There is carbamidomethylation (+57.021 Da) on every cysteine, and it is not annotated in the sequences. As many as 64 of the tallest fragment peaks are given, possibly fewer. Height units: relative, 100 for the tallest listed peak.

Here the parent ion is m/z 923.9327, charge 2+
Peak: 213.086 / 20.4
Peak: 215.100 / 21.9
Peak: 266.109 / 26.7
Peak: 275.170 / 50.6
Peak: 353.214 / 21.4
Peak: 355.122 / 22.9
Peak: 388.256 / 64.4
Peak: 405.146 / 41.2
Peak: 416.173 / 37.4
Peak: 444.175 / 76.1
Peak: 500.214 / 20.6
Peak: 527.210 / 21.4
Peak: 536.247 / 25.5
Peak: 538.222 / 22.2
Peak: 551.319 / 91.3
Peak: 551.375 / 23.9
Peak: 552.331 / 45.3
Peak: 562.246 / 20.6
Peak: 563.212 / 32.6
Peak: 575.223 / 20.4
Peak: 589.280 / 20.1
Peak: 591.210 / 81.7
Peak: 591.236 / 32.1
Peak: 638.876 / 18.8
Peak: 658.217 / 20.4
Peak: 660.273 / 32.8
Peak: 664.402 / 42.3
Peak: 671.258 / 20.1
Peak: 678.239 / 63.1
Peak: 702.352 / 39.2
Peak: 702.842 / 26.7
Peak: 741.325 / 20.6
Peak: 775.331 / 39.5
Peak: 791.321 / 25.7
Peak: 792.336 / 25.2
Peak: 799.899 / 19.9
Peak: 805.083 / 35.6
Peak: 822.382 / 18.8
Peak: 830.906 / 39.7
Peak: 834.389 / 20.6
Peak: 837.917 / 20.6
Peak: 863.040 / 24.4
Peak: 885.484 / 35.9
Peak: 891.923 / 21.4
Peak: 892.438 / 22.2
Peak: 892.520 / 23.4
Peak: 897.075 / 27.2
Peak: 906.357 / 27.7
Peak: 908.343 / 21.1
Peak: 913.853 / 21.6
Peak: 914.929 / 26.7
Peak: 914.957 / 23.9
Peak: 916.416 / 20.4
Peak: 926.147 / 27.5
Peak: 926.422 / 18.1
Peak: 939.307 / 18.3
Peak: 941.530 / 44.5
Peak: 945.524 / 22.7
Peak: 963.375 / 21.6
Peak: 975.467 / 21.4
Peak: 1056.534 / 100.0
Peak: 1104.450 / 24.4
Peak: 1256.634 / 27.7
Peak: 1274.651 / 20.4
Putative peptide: GEADAM(ox)SLDGGYIYIAGK
Estimated confidence: 50%
Not ruled out: GEADAM(ox)SLDGGYLYIAGK 50%
Neutral mass: 1845.851 Da
Assignments (top candidate): 1056.534 [y10]; 551.319 [y5]; 591.210 [b6]; 444.175 [b5]; 388.256 [y4]; 678.239 [b7]; 275.170 [y3]; 664.402 [y6]; 405.146 [internal ADAM(ox)]; 830.906 [y16^2]; 702.352 [y13^2]; 563.212 [a6]; 906.357 [b9]; 1256.634 [y12]; 914.929 [p-H2O^2]; 791.321 [b8]; 355.122 [b4-H2O]; 963.375 [b10]; 527.210 [b6-CH4SO]; 822.382 [y16-NH3^2]

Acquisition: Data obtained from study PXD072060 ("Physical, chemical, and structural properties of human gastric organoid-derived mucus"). Organisms in this study: Homo sapiens and Sus scrofa domesticus. Digest: trypsin. Analysis was carried out on Bruker Daltonics timsTOF series.